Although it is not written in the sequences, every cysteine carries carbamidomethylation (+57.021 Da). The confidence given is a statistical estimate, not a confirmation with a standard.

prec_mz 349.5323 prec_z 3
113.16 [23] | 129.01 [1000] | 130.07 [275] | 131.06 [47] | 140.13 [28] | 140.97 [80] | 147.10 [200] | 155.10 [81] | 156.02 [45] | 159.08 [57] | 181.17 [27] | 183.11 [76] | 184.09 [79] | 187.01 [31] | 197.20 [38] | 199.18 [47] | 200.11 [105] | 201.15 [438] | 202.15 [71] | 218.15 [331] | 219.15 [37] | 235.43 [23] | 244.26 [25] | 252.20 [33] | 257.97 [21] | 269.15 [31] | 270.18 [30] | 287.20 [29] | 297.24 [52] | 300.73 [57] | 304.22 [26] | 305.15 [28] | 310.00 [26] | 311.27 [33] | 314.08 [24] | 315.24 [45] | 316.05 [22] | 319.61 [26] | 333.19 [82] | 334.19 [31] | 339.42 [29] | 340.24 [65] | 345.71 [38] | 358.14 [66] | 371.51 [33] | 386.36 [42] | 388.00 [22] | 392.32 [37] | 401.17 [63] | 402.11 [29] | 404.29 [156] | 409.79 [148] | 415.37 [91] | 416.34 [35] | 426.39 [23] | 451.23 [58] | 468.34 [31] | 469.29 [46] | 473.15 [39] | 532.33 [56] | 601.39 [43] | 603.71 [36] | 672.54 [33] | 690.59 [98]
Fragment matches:
ion	m/z
y1 +K	147.10
y2 +A	218.15
y3 +D	333.19
y4 +A	404.29
y5 +K	532.33
y7 +SA	690.59
y7²⁺	345.71
y8²⁺ +K	409.79
b8²⁺	415.37
y1-H2O	129.01
y2-H2O	200.11
b3-NH3	340.24
a2	201.15
Hits:
#1 DLKSAKADAK	very high
PTMs: none; Molecular formula: C44H79N13O16; Calculated monoisotopic mass: 1045.5768 Da; Share of listed intensity explained: 55%; From protein: DNA topoisomerase 1 (TOP1, P11387); Protein positions: 664-673; Organism: Homo sapiens

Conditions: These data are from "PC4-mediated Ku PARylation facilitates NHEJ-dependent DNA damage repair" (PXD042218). Taxonomy: Homo sapiens. Recorded for this sample: strain: Huh7; material: cell lysate; treatment: immunoprecipitation with anti-PC4 antibody; extract: anti-PC4 immunoprecipitate. Proteolysis was carried out with trypsin. Spectra from Orbitrap Fusion, fragmentation method HCD. MS2 resolution: low (0.5 m/z tolerance).